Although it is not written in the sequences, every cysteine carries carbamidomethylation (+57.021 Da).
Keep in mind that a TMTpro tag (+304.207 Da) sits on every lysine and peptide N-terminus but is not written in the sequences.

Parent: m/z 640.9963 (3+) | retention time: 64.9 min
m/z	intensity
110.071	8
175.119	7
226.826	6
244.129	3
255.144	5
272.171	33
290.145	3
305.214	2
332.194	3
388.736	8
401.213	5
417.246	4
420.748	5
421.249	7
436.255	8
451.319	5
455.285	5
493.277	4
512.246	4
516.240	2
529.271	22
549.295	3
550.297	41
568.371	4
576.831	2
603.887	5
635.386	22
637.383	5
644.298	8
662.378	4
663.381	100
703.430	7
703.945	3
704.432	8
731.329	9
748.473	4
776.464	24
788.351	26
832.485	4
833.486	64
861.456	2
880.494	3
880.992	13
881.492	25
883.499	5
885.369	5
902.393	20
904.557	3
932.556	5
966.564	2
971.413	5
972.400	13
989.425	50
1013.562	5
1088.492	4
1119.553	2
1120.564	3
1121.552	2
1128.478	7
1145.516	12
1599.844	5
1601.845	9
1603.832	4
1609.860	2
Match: MGGLLGVSNGSDQEPR (confidence 99%)
Calculated mass: 1919.9696 Da
Mass error: -1.3 ppm
Protein: Probable cytosol aminopeptidase (pepA, Q6MH10)
Residues: 229-244
Species: Bdellovibrio bacteriovorus
Measured neutral mass: 1919.967 Da
Residues whose order the peaks leave open: none
Matched peaks: y1 at 175.119; y2 at 272.171; y3 at 401.213; y4 at 529.271; y5 at 644.298; y6 at 731.329; y7 at 788.351; y8 at 902.393; y9 at 989.425; y10 at 1088.492; y11 at 1145.516; b1 at 436.255; b2 at 493.277; b3 at 550.297; b4 at 663.381; b5 at 776.464; b6 at 833.486; b7 at 932.556; y2-NH3 at 255.144; y4-NH3 at 512.246; y8-NH3 at 885.369; y9-H2O at 971.413; y9-NH3 at 972.400; a4 at 635.386; a5 at 748.473; a7 at 904.557; internal GVS at 244.129; cleaved tag at 305.214

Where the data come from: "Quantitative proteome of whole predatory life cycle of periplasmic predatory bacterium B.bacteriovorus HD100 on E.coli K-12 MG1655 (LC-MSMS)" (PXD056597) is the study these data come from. The sample was taken from Bdellovibrio bacteriovorus HD100. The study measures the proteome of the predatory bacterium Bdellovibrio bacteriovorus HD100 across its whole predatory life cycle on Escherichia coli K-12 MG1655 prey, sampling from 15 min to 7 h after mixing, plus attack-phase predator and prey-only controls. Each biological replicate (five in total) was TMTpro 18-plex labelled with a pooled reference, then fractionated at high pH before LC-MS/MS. Experimental condition: strain: HD100 and K-12 MG1655; material: cell pellet; genotype: wild type; medium: Ca/HEPES buffer. Protein digestion was performed with trypsin. Instrument for these spectra: Orbitrap Fusion Lumos.